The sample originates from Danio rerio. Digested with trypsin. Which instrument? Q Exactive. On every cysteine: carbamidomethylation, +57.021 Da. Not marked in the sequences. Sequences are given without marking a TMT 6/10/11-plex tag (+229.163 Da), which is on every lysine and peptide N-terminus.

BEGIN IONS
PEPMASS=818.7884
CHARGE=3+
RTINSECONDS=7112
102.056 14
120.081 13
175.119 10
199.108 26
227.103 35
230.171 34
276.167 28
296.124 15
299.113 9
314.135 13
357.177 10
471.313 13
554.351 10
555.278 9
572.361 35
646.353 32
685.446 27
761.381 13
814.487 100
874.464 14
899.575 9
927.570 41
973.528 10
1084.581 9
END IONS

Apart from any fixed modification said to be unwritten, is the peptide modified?
No modifications to list.

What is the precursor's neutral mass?
Take the m/z, subtract 1.00728, multiply what remains by 3, and you get 2453.343 Da.

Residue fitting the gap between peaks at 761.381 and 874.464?
The difference is 113.083, which corresponds to leucine or isoleucine (L/I), residue mass 113.084.

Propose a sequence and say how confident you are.
AGLTLELPESLQVLDQLETR (99%)

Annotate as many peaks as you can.
102.056	imm E
175.119	y1
199.108	int PE-28
227.103	int PE
230.171	intact tag
276.167	y2
296.124	int PES-18
314.135	int PES
357.177	int LDQ
471.313	b3
554.351	b4-18
555.278	int PESLQ
572.361	b4
646.353	y5
685.446	b5
761.381	y6
814.487	b6
874.464	y7
899.575	a7
927.570	b7
973.528	y8